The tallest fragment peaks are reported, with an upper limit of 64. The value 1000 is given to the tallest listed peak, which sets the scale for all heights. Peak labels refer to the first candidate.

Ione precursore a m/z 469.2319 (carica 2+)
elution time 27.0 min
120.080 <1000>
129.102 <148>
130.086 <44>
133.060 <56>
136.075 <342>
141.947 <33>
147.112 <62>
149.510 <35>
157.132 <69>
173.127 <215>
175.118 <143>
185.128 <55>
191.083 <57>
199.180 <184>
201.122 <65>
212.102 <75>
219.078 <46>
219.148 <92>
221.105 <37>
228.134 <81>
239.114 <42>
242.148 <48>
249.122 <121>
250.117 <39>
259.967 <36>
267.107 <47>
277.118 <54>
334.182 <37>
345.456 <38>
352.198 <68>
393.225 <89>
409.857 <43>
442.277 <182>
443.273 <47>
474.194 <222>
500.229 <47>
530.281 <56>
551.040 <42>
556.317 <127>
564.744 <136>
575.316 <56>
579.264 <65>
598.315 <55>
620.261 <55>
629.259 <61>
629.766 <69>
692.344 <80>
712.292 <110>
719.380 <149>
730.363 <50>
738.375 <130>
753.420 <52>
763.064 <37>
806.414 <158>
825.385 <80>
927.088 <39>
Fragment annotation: 136.075: immonium Y, 175.118: y1, 191.083: a2, 219.078: b2, 442.277: y4, 556.317: y5, 719.380: y6, 806.414: y7
Peptide matches: {"MSYNPIGR": 0.98}
Modified residues: none
Formula: C40H64N12O12S
Calculated monoisotopic mass: 936.4487 Da
Precursor mass error: +0.5 ppm
Cleavages seen: 5 of 7
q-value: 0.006
Source protein: GATA-type domain-containing protein (lin-66, O62020)
Position in protein: 509-516
Observed mass: 936.449 Da
Order taken from the database: P5-G7

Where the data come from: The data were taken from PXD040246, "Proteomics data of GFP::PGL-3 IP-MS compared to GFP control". The sample material stems from Caenorhabditis elegans. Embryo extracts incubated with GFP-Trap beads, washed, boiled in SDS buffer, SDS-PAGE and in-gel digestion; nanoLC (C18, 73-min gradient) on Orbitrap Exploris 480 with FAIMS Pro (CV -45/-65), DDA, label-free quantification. Sample conditions: material: embryos; treatment: heat stress (26 °C); extract: GFP-Trap immunoprecipitation. The protease used was trypsin. Acquired on Orbitrap Exploris 480 with HCD.